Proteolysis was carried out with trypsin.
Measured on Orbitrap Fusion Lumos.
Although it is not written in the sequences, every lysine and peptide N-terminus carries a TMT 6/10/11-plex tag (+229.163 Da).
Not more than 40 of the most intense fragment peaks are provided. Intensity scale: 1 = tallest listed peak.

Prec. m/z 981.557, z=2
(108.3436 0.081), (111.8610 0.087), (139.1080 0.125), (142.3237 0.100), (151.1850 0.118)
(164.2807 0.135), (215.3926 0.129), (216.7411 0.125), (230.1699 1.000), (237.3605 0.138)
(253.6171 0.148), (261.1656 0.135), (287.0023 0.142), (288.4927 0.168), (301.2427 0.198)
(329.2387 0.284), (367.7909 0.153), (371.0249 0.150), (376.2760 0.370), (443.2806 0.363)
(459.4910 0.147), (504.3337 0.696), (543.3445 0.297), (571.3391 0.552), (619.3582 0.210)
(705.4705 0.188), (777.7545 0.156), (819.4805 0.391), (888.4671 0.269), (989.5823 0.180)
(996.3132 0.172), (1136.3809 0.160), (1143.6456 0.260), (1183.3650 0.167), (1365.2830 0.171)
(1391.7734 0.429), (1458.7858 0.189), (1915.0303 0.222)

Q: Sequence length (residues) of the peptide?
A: 15 residues in total.

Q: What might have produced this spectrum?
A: VNQPASFAVSLN(+0.98)GAK - confident, 99%

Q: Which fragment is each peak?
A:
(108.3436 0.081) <n/a>, (111.8610 0.087) <n/a>, (139.1080 0.125) <n/a>, (142.3237 0.100) <n/a>, (151.1850 0.118) <n/a>
(164.2807 0.135) <n/a>, (215.3926 0.129) <n/a>, (216.7411 0.125) <n/a>, (230.1699 1.000) <whole tag>, (237.3605 0.138) <n/a>
(253.6171 0.148) <n/a>, (261.1656 0.135) <n/a>, (287.0023 0.142) <n/a>, (288.4927 0.168) <n/a>, (301.2427 0.198) <a1>
(329.2387 0.284) <b1>, (367.7909 0.153) <n/a>, (371.0249 0.150) <n/a>, (376.2760 0.370) <y1>, (443.2806 0.363) <b2>
(459.4910 0.147) <n/a>, (504.3337 0.696) <y3>, (543.3445 0.297) <a3>, (571.3391 0.552) <b3>, (619.3582 0.210) <y4>
(705.4705 0.188) <n/a>, (777.7545 0.156) <n/a>, (819.4805 0.391) <y6>, (888.4671 0.269) <n/a>, (989.5823 0.180) <y8>
(996.3132 0.172) <n/a>, (1136.3809 0.160) <n/a>, (1143.6456 0.260) <b9>, (1183.3650 0.167) <n/a>, (1365.2830 0.171) <n/a>
(1391.7734 0.429) <y12>, (1458.7858 0.189) <b12>, (1915.0303 0.222) <n/a>

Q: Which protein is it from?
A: Filamin A (FLNA, A0A8C0TBZ3), residues 2347 to 2361; number of other genes with the same peptide: 3.

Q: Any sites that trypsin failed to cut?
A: Zero.

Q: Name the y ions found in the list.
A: y1, y3, y4, y6, y8 and y12.

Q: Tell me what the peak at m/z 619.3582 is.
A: The signal at m/z 619.3582 corresponds to y4, namely the last 4 residues (NGAK), charge 1+.